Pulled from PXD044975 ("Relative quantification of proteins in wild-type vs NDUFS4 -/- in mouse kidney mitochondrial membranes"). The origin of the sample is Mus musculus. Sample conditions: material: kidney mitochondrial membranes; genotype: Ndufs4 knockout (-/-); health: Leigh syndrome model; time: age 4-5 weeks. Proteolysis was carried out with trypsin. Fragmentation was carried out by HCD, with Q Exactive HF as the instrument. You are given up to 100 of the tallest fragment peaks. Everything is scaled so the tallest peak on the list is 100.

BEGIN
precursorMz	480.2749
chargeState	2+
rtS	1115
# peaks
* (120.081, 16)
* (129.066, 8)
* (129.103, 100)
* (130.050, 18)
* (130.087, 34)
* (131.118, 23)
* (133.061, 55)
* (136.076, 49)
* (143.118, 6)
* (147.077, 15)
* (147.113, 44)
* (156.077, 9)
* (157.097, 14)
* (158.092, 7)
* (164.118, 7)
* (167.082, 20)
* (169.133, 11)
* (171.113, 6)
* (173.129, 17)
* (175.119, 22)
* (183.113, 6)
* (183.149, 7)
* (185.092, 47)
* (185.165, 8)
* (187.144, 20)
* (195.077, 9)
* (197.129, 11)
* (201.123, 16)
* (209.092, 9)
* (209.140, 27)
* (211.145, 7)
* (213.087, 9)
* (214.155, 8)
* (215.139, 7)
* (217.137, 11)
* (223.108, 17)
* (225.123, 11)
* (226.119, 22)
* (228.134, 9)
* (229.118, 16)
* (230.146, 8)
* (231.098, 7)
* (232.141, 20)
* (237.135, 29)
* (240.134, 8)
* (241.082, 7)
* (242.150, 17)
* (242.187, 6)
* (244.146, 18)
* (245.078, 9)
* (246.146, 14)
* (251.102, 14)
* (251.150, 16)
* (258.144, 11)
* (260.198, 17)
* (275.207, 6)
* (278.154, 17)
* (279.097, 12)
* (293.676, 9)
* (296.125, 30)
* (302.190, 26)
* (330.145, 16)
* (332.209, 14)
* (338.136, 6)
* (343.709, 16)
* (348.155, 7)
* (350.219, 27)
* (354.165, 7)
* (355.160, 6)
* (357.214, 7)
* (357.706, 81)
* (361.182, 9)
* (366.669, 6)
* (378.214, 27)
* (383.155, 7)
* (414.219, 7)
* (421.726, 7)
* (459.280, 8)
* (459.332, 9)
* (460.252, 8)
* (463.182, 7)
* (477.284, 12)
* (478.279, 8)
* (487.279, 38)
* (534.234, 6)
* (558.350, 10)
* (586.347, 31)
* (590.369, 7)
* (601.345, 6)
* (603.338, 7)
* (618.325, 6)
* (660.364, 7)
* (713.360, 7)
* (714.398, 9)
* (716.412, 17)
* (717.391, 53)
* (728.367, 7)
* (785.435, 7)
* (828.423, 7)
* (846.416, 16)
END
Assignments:
133.061  y1
209.140  a2
228.134  y2-H2O
229.118  y2-NH3
237.135  b2
244.146  b4++
246.146  y2
293.676  b5++
332.209  b3-H2O
350.219  b3
357.706  b6++
459.280  a4
478.279  int. LHVQ
487.279  b4
558.350  a5
586.347  b5
Candidate peptides: {"HVLHVQLN": 0.98}
Theoretical neutral mass: 958.5348 Da; Mass error: +0.4 ppm; Share of listed intensity explained: 25%; Backbone bonds with an ion: 6 of 7; Taxon: Mus musculus; Residues whose order the peaks leave open: H1-V2